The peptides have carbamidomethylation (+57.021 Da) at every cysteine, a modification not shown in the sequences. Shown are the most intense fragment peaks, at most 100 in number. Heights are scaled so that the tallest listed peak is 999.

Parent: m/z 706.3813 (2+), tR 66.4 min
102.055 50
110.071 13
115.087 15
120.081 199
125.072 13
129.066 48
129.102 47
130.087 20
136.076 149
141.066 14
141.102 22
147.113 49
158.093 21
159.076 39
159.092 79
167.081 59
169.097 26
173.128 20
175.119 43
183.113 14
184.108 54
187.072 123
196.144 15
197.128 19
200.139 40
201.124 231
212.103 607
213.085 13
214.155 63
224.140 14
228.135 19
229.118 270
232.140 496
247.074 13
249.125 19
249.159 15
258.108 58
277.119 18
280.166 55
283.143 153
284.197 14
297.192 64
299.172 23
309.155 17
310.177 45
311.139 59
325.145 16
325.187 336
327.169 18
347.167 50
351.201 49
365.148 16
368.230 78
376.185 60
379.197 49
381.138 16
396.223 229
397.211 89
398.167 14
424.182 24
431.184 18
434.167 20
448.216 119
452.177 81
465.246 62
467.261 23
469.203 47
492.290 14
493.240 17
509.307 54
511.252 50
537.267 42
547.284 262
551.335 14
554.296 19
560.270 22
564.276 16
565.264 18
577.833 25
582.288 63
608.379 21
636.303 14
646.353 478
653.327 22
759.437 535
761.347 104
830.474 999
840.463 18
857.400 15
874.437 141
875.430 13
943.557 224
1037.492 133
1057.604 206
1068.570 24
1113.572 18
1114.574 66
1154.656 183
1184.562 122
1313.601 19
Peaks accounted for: internal-AP-CO at 141.102 | y(1)-NH3 at 158.093 | a(2) at 159.076 | internal-AP at 169.097 | internal-VT-CO at 173.128 | y(1) at 175.119 | internal-VT-H2O at 183.113 | internal-PN-CO at 184.108 | b(2) at 187.072 | internal-NI-CO at 200.139 | internal-VT at 201.124 | internal-PN at 212.103 | internal-NI at 228.135 | y(2) at 232.140 | b(3) at 258.108 | internal-APN at 283.143 | internal-AIV at 284.197 | internal-NIA at 299.172 | internal-PNI at 325.187 | y(3) at 347.167 | internal-APNI at 396.223 | internal-DAPN at 398.167 | y(4)-NH3 at 431.184 | y(4) at 448.216 | b(5)-NH3 at 452.177 | b(5) at 469.203 | internal-PNIAI at 509.307 | y(5) at 547.284 | a(6) at 554.296 | b(6)-H2O at 564.276 | b(6)-NH3 at 565.264 | y(11)(2+) at 577.833 | b(6) at 582.288 | internal-PNIAIV at 608.379 | b(7)-NH3 at 636.303 | y(6) at 646.353 | b(7) at 653.327 | y(7) at 759.437 | y(8) at 830.474 | y(9) at 943.557 | y(10) at 1057.604 | y(11) at 1154.656
Candidates, best first:
1. ADAPNIAIVVTDGR (0.99)
Modifications: none
Formula: C60H102N18O21
Bonds covered: 12 of 13
Protein match: Uncharacterized protein (DPMN_176532, A0A9D4E9N2)
Protein's organism: Dreissena polymorpha
Residues the ladder does not order: A1-D2
Likely co-fragmented peptide: VEFYLNSYSYK [z=2] - y(1) at 147.113 | b(2) at 229.118 | y(2) at 310.177 | b(3) at 376.185 | y(3) at 397.211 | y(4) at 560.270 | y(6) at 761.347 | y(7) at 874.437 | y(8) at 1037.492 | y(9) at 1184.562 | y(10) at 1313.601

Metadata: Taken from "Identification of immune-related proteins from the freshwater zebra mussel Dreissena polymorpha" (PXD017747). This one is from Dreissena polymorpha. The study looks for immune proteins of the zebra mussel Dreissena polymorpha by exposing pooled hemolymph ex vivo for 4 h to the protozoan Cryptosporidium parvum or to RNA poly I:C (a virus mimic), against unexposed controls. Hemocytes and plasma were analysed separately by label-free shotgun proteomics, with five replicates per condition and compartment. Enzymatic digestion was performed using trypsin. Data were collected on Q Exactive HF.